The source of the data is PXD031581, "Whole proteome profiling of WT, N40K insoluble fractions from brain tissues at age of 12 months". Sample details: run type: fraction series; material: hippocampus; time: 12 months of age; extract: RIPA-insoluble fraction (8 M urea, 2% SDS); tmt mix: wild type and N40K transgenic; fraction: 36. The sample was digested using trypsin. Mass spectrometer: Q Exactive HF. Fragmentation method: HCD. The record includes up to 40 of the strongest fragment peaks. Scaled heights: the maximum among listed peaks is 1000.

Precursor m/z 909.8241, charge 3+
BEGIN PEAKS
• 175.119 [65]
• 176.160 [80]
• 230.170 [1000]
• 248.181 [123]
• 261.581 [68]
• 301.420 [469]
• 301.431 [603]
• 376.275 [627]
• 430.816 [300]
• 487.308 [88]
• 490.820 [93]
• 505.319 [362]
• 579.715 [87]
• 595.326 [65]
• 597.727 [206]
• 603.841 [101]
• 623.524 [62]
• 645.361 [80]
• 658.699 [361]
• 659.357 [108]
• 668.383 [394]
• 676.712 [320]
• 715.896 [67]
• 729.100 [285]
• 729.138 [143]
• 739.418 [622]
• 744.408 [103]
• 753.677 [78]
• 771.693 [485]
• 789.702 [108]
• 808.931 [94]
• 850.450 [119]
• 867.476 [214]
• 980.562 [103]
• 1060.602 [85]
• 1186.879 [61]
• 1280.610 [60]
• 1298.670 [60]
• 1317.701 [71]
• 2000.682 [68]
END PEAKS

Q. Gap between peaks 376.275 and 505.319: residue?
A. The separation is 129.044, consistent with glutamate (E) at residue mass 129.043.

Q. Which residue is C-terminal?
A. Residue: lysine (K).

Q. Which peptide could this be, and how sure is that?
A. [TMT6plex]-SK[TMT6plex]EQEEQLGEMIQAYEK[TMT6plex] 0.99

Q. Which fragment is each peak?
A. 376.275 y1+ | 505.319 y2+ | 668.383 y3+ | 739.418 y4+ | 867.476 y5+ | 980.562 y6+ | 1060.602 b5+ | 595.326 b6++ | 1317.701 b7+ | 659.357 b7++ | 715.896 b8++ | 744.408 b9++ | 808.931 b10++ | 487.308 y2-H2O+ | 850.450 y5-NH3+ | 230.170 tag ion

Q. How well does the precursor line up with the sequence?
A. Theoretical m/z 909.8208; mass error +3.6 ppm.